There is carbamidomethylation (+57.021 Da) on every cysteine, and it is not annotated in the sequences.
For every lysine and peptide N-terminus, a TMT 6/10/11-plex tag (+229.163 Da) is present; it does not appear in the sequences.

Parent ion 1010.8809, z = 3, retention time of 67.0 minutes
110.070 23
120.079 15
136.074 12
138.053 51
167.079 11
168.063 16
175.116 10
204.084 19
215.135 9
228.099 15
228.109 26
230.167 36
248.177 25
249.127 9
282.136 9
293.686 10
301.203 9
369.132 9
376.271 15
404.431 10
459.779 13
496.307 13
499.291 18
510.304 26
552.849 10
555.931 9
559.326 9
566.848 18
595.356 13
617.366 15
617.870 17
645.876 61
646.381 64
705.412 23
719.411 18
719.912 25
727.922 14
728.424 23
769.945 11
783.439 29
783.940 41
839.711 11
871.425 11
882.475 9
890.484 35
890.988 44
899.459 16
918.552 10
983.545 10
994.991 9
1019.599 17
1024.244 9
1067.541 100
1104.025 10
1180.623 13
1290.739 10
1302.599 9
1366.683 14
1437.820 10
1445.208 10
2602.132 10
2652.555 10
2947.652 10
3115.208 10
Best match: TKTETITGFQVDAIPANGQTPVQR - 0.99
PTMs: only the fixed ones
Elemental formula: C127[13C]8H222N34[15N]2O42
Calculated monoisotopic mass: 3029.6551 Da
Share of listed intensity explained: 56%
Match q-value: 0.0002
Neutral mass: 3029.621 Da
Explained peaks:
| m/z | ion |
|---|---|
| 175.116 | y1+ |
| 499.291 | y4+ |
| 899.459 | y8+ |
| 1067.541 | y10+ |
| 1180.623 | y11+ |
| 1366.683 | y13+ |
| 918.552 | b4+ |
| 459.779 | b4++ |
| 1019.599 | b5+ |
| 510.304 | b5++ |
| 566.848 | b6++ |
| 617.366 | b7++ |
| 1290.739 | b8+ |
| 645.876 | b8++ |
| 1437.820 | b9+ |
| 719.411 | b9++ |
| 783.439 | b10++ |
| 890.484 | b12++ |
| 120.079 | imm. F |
| 230.167 | intact tag |
| 617.870 | b7++ iso1 |
| 646.381 | b8++ iso1 |
| 719.912 | b9++ iso1 |
| 783.940 | b10++ iso1 |
| 890.988 | b12++ iso1 |

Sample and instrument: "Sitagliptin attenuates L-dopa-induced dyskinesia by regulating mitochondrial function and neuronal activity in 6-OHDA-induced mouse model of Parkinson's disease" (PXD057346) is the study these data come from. This sample is of Mus musculus origin. The sample: run type: fraction series; material: striatum; mixed conditions: vehicle + L-dopa and sitagliptin + L-dopa; fraction: fraction 07. The protein sample was treated with trypsin for digestion. Instrument = Orbitrap Exploris 240; fragmentation = HCD.